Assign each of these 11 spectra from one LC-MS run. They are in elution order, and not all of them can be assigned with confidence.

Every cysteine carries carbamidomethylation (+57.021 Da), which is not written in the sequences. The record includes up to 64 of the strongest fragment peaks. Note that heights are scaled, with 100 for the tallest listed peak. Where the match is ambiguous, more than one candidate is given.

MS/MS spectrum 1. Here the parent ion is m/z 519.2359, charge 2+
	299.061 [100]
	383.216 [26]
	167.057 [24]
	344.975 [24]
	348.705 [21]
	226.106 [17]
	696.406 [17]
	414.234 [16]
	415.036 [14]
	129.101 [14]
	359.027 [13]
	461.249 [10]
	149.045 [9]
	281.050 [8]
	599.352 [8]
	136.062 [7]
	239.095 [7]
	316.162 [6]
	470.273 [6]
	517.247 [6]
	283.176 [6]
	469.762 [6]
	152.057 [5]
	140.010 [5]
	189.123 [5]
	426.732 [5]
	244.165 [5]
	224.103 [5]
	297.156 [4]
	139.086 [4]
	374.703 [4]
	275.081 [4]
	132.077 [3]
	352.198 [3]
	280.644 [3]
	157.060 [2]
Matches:
  SSS(+79.97)PGKPQAV (80%)
  SS(+79.97)SPGKPQAV (15%)
The doubt is over which residue is modified.
Observed mass: 1036.457 Da
Explained peaks, assuming the first: y2+ 189.12, y4+ 414.23, y6+ 599.35, y7+ 696.41, y7++ 348.71, y8-H3PO4++ 383.22, y9-H3PO4++ 426.73, b2-H2O+ 157.06, internal PGK 283.18, internal PQA 297.16

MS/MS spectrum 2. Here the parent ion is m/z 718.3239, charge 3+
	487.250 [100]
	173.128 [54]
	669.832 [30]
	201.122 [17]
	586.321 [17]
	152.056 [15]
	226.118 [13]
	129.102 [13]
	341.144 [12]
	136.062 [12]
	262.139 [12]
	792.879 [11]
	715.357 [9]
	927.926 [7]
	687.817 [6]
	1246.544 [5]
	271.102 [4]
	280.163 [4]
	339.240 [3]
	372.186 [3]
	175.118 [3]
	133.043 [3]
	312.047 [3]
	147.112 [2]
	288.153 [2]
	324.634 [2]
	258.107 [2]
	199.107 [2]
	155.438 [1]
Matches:
  SLSNS(+79.97)PIKGADCQEVPQDK (95%)
Modified residues: phosphorylation on S5
Calculated monoisotopic mass: 2151.9508 Da
Explained intensity: 79%
Observed mass: 2151.950 Da
Order taken from the database: S1-L2, N4-S5, P6-I7, G9-Q13, P16-Q17
Explained peaks: y1+ 147.11, y2+ 262.14, y4+ 487.25, y5+ 586.32, y6+ 715.36, y11+ 1246.54, y12++ 687.82, y14++ 792.88, b2+ 201.12, b3+ 288.15, y1-H2O+ 129.10, y3-H2O+ 372.19, y17-H3PO4++ 927.93, a2+ 173.13, internal PQ 226.12, internal QE 258.11, internal PIK 339.24, internal PQD 341.14, imm C(cam) 133.04

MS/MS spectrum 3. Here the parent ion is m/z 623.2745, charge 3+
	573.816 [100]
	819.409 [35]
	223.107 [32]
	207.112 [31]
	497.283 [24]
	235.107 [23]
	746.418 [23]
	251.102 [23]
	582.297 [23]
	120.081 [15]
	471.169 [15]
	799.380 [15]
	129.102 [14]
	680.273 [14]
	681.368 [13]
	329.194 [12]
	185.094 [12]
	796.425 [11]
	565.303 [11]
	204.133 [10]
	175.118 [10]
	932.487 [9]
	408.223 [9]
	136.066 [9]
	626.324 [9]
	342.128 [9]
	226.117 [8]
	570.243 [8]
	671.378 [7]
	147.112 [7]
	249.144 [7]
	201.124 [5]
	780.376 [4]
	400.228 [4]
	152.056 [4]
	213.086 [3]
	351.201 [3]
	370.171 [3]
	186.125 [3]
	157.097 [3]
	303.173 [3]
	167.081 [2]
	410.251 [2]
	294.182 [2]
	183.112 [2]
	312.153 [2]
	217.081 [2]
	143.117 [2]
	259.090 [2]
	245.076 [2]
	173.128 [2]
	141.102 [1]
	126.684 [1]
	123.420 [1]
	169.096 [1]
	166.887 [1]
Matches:
  SYIPDEEVSS(+79.97)PSPPQR (55%)
  SYIPDEEVS(+79.97)SPSPPQR (25%)
  something else (20%)
The doubt is over which residue is modified.
Observed mass: 1866.802 Da
Explained peaks, assuming the first: y1+ 175.12, y2+ 303.17, y3+ 400.23, y4+ 497.28, y4++ 249.14, y6+ 681.37, b2+ 251.10, a2+ 223.11

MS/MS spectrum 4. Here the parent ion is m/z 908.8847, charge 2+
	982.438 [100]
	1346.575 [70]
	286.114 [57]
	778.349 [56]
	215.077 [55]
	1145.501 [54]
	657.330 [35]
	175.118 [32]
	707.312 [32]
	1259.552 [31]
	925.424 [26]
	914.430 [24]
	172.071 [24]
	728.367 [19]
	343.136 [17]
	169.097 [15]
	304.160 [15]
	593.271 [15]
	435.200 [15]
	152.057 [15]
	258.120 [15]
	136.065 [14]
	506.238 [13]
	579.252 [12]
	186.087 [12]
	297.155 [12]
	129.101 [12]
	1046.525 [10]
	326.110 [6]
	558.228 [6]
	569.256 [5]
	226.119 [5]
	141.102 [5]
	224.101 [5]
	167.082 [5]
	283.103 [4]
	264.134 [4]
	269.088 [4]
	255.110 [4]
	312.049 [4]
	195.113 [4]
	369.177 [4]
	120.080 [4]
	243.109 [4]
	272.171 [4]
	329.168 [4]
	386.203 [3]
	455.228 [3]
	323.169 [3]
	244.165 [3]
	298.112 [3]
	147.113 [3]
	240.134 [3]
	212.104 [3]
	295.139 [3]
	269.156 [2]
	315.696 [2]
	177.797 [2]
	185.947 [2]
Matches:
  (+43.01)-GNAGQSNYGFANSAMER (85%)
  something else (15%)
Modified residues: carbamylation on the N-terminus
Calculated monoisotopic mass: 1815.7595 Da
Explained intensity: 69%
Observed mass: 1815.755 Da
Order taken from the database: G1-N2
Explained peaks: y1+ 175.12, y2+ 304.16, y3+ 435.20, y4+ 506.24, y5+ 593.27, y6+ 707.31, y7+ 778.35, y8+ 925.42, y9+ 982.44, y10+ 1145.50, y11+ 1259.55, y12+ 1346.58, b2+ 215.08, b3+ 286.11, b4+ 343.14, b6+ 558.23, b3-NH3+ 269.09, b4-NH3+ 326.11, a3+ 258.12, internal NA 186.09, internal NAG 243.11, imm F 120.08

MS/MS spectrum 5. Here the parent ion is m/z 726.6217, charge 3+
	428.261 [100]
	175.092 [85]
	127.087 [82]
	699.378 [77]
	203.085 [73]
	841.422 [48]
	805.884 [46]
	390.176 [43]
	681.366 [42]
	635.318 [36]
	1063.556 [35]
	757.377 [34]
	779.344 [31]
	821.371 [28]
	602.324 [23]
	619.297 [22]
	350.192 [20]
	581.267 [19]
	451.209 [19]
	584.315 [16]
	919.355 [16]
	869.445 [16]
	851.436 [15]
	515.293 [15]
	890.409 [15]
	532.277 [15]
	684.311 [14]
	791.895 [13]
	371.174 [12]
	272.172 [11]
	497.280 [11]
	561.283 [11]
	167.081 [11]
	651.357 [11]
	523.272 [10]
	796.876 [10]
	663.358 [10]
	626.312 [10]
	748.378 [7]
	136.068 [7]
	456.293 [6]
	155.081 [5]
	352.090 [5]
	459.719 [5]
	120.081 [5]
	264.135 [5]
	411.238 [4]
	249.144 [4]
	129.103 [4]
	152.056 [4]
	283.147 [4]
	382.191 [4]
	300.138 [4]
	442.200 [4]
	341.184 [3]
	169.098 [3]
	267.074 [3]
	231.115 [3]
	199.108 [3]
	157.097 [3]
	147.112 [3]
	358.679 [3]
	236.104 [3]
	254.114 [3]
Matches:
  AMVS(+79.97)PFHS(+79.97)PPST(+79.97)PSSPGVR (35%)
  AMVS(+79.97)PFHS(+79.97)PPSTPSS(+79.97)PGVR (30%)
  AMVS(+79.97)PFHS(+79.97)PPS(+79.97)TPSSPGVR (20%)
  AMVS(+79.97)PFHS(+79.97)PPSTPS(+79.97)SPGVR (15%)
The doubt is over which residue is modified.
Observed mass: 2176.843 Da
Explained peaks, assuming the first: y4+ 428.26, y5+ 515.29, y6+ 602.32, y7+ 699.38, y7++ 350.19, y11++ 581.27, b2+ 203.09, y4-NH3+ 411.24, y5-H2O+ 497.28, y5-H2O++ 249.14, y6-H2O+ 584.32, y7-H2O+ 681.37, y7-H2O++ 341.18, y9-H3PO4+ 869.45, y11-H3PO4+ 1063.56, y11-H3PO4++ 532.28, y13-H3PO4++ 684.31, b4-H3PO4+ 371.17, b8-H3PO4+ 919.36, a2+ 175.09, internal PG-CO 127.09, internal GV-CO 129.10, internal PG 155.08, internal GV 157.10, internal MV 231.12, internal VS(+79.97) 267.07, imm F 120.08

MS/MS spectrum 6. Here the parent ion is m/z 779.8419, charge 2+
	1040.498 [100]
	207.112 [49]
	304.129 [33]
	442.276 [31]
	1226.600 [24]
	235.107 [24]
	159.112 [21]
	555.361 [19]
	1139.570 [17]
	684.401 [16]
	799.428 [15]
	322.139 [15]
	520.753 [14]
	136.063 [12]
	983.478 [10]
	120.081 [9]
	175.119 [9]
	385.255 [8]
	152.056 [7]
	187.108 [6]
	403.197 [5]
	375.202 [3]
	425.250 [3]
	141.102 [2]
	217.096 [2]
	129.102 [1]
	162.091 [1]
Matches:
  SFSVGS(+79.97)DDELGPIR (99%)
Modified residues: phosphorylation on S6
Calculated monoisotopic mass: 1557.6712 Da
Explained intensity: 94%
Observed mass: 1557.669 Da
Order taken from the database: S1-F2, V4-D7, P12-I13
Explained peaks: y1+ 175.12, y3+ 385.26, y4+ 442.28, y5+ 555.36, y6+ 684.40, y7+ 799.43, b2+ 235.11, b3+ 322.14, y4-NH3+ 425.25, y9-H3PO4+ 983.48, y10-H3PO4+ 1040.50, y10-H3PO4++ 520.75, y11-H3PO4+ 1139.57, y12-H3PO4+ 1226.60, b2-H2O+ 217.10, b3-H2O+ 304.13, b4-H2O+ 403.20, a2+ 207.11, internal SV-CO 159.11, internal SV 187.11, imm F 120.08

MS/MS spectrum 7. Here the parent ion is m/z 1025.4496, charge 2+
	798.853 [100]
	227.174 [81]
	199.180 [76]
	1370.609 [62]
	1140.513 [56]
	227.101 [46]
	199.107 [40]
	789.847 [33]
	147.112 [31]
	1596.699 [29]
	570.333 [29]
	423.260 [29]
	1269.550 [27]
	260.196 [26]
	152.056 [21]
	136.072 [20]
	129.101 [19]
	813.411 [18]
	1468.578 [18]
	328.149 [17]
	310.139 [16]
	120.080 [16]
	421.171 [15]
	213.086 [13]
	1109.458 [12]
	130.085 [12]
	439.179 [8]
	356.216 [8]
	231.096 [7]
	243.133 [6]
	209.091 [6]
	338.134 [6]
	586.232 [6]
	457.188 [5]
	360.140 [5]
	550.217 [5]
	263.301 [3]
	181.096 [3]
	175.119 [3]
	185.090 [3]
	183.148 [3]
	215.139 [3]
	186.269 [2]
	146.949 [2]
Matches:
  ILEPETEES(+79.97)ENEFYIK (99%)
Modified residues: phosphorylation on S9
Calculated monoisotopic mass: 2048.8867 Da
Explained intensity: 87%
Observed mass: 2048.885 Da
Order taken from the database: P4-E5, T6-E8, S9-E10, N11-E12
Explained peaks: y1+ 147.11, y2+ 260.20, y3+ 423.26, y4+ 570.33, y6+ 813.41, y8+ 1109.46, y11+ 1468.58, b2+ 227.17, b3+ 356.22, y1-H2O+ 129.10, y1-NH3+ 130.09, y9-H3PO4+ 1140.51, y10-H3PO4+ 1269.55, y11-H3PO4+ 1370.61, y13-H3PO4+ 1596.70, y13-H3PO4++ 798.85, a2+ 199.18, internal EP-CO 199.11, internal EP-H2O 209.09, internal ET-H2O 213.09, internal LE-CO 215.14, internal EP 227.10, internal ET 231.10, internal LE 243.13, internal PET-H2O 310.14, internal PET 328.15, internal ETE 360.14, internal EPET 457.19, internal PETEE 586.23, imm F 120.08

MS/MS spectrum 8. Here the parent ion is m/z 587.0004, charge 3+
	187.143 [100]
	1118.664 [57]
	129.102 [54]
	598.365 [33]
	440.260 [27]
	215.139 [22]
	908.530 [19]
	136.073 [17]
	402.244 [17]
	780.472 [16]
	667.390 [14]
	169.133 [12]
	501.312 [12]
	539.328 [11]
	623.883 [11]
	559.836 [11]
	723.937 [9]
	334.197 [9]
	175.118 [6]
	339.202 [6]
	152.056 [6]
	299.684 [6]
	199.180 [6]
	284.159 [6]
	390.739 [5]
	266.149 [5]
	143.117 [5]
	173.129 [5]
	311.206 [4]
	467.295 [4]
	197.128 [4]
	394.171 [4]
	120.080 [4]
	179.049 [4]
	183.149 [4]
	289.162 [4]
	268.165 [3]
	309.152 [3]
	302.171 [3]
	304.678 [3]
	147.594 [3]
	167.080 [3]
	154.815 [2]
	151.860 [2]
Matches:
  TLSIKPLGAIS(+79.97)PVLNR (99%)
Modified residues: phosphorylation on S11
Calculated monoisotopic mass: 1757.9805 Da
Explained intensity: 66%
Observed mass: 1757.979 Da
Order taken from the database: T1-L2, I4-S11
Explained peaks: y1+ 175.12, y2+ 289.16, y3+ 402.24, y4+ 501.31, y5+ 598.37, y5++ 299.68, b2+ 215.14, b3+ 302.17, y6-H3PO4+ 667.39, y6-H3PO4++ 334.20, y7-H3PO4+ 780.47, y7-H3PO4++ 390.74, y9-H3PO4+ 908.53, y11-H3PO4+ 1118.66, y11-H3PO4++ 559.84, y12-H3PO4++ 623.88, y14-H3PO4++ 723.94, b2-H2O+ 197.13, b3-H2O+ 284.16, a2+ 187.14, internal PLG 268.17, internal PLGA 339.20

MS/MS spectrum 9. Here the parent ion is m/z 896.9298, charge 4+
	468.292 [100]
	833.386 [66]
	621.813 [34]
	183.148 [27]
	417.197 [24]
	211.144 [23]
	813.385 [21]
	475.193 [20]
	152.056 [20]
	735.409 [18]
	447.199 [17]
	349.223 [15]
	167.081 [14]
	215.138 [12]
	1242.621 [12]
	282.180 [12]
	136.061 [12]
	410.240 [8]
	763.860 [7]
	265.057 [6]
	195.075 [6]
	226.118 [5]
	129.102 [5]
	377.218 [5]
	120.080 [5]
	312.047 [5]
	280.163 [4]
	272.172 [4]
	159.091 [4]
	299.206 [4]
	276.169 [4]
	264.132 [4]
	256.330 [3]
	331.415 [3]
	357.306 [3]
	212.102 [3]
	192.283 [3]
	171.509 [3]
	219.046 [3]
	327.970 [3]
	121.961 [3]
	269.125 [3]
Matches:
  GSVPS(+79.97)PSPRPQALDATQVPS(+79.97)PLPLAQPST(+79.97)PPVR (10%)
  GSVPS(+79.97)PS(+79.97)PRPQALDATQVPSPLPLAQPST(+79.97)PPVR (10%)
  GSVPSPS(+79.97)PRPQALDATQVPS(+79.97)PLPLAQPST(+79.97)PPVR (10%)
  something else (70%)
The doubt is over which residue is modified.
Observed mass: 3583.690 Da
Explained peaks, assuming the first: y4+ 468.29, y7+ 833.39, y7++ 417.20, y11+ 1242.62, y11++ 621.81, y5-H3PO4++ 276.17, y7-H3PO4+ 735.41, b3-H2O+ 226.12, internal PL-CO 183.15, internal PL 211.14, internal PS(+79.97) 265.06, internal PLA 282.18, internal PQAL 410.24, internal PS(+79.97)PL 475.19

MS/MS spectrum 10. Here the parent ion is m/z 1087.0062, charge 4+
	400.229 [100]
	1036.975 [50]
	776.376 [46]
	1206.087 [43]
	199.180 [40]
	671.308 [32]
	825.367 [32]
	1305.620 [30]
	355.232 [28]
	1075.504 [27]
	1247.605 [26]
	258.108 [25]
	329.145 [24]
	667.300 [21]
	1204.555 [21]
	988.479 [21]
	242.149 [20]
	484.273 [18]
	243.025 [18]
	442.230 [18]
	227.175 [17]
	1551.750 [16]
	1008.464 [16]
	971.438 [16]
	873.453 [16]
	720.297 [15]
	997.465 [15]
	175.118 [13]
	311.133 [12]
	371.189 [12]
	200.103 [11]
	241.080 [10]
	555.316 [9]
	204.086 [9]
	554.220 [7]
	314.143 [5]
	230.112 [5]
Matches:
  ILQEAQNLMALT(+79.97)NVDT(+79.97)PLKGGLNTPLHESDFSGVT(+79.97)PQR (35%)
  ILQEAQNLMALTNVDT(+79.97)PLKGGLNT(+79.97)PLHESDFSGVT(+79.97)PQR (20%)
  ILQEAQNLMALT(+79.97)NVDT(+79.97)PLKGGLNTPLHESDFS(+79.97)GVTPQR (15%)
  ILQEAQNLMALTNVDT(+79.97)PLKGGLNT(+79.97)PLHESDFS(+79.97)GVTPQR (5%)
  something else (25%)
The doubt is over which residue is modified.
Observed mass: 4343.996 Da
Explained peaks, assuming the first: y1+ 175.12, y3+ 400.23, y8+ 971.44, y12++ 720.30, y14++ 825.37, b2+ 227.18, b3+ 355.23, b4+ 484.27, b5+ 555.32, y8-H3PO4+ 873.45, y9-H3PO4+ 988.48, y10-H3PO4+ 1075.50, y11-H3PO4+ 1204.56, y12-H3PO4++ 671.31, y14-H3PO4+ 1551.75, y14-H3PO4++ 776.38, a2+ 199.18, internal AQ 200.10, internal QE-CO 230.11, internal LQ 242.15, internal QE 258.11, internal QEA-H2O 311.13, internal AQN 314.14, internal QEA 329.15, internal LQE 371.19, internal LQEA 442.23

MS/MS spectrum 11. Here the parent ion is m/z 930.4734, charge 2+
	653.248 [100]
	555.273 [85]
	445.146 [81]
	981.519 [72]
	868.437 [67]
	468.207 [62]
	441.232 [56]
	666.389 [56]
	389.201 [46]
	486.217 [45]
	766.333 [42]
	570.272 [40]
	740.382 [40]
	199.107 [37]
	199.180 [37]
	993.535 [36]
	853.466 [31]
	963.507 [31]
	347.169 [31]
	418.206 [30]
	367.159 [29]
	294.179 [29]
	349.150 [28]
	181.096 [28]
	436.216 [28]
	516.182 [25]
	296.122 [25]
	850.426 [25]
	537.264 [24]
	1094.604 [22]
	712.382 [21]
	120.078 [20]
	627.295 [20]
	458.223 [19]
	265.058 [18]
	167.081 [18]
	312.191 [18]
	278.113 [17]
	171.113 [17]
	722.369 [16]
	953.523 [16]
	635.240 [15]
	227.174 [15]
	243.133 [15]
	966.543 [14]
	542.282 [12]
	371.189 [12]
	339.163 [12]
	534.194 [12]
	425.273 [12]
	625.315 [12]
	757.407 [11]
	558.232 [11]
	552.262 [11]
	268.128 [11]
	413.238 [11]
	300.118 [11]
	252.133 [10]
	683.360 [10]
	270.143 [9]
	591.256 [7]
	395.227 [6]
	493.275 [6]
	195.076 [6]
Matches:
  IIPTLEEGLQLPS(+79.97)PTAT (98%)
Modified residues: phosphorylation on S13
Calculated monoisotopic mass: 1858.9329 Da
Explained intensity: 37%
Observed mass: 1858.932 Da
Order taken from the database: P3-T4, L5-G8, P12-S13, P14-T17
Explained peaks: y4+ 389.20, y6+ 653.25, y7+ 766.33, b2+ 227.17, b4+ 425.27, b8+ 853.47, b9+ 966.54, b10+ 1094.60, y4-H2O+ 371.19, y5-H3PO4+ 458.22, y6-H3PO4+ 555.27, y6-H2O+ 635.24, a2+ 199.18, internal PTA-H2O 252.13, internal PTA 270.14, internal IPT-H2O 294.18, internal IPT 312.19, internal PTLE 441.23, internal PS(+79.97)PTA 534.19, internal PTLEE 570.27, internal PTLEEG 627.30

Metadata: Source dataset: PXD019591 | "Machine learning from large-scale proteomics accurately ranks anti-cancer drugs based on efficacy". The sample originates from Homo sapiens. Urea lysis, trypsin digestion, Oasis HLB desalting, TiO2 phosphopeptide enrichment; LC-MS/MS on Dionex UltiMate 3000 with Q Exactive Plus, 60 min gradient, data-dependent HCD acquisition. Proteolytic enzyme: trypsin. Mass spectrometer used: Q Exactive Plus.